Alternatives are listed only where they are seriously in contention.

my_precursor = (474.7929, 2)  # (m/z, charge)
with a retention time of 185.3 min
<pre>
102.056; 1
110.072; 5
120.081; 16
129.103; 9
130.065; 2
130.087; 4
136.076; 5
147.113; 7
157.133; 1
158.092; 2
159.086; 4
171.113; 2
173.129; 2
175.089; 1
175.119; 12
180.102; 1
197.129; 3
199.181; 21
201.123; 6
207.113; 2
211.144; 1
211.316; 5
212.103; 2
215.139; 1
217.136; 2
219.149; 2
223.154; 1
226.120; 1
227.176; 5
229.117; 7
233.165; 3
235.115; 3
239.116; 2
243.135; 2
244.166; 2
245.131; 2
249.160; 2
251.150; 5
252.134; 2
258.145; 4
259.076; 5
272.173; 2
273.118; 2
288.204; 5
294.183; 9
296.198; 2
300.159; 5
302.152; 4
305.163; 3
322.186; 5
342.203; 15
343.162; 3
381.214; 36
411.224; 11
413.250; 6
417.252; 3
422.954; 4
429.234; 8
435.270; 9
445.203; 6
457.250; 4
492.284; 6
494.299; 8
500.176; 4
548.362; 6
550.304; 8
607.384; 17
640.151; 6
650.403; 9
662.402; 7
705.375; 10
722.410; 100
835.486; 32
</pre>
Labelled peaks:
ion	m/z
Imm-F	120.08
y1-H2O	129.10
y1-NH3	130.09
y1	147.11
internal-IS-CO	173.13
a2	199.18
internal-IS	201.12
b2	227.18
internal-ID	229.12
y2	294.18
b3	342.20
y3	381.21
internal-DLIS	429.23
y4	494.30
y5	607.38
y6	722.41
Candidates, best first: {"LIDLISFK": "high"}
Mass error: +2.2 ppm
Explained intensity: 52%
Backbone bonds with an ion: 6 of 7
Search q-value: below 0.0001
Precursor neutral mass: 947.571 Da
Order taken from the database: none

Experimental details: Organisms in this study: Homo sapiens and Toxoplasma gondii RH. Proteolytic enzyme: trypsin. Spectra were acquired on Q Exactive HF.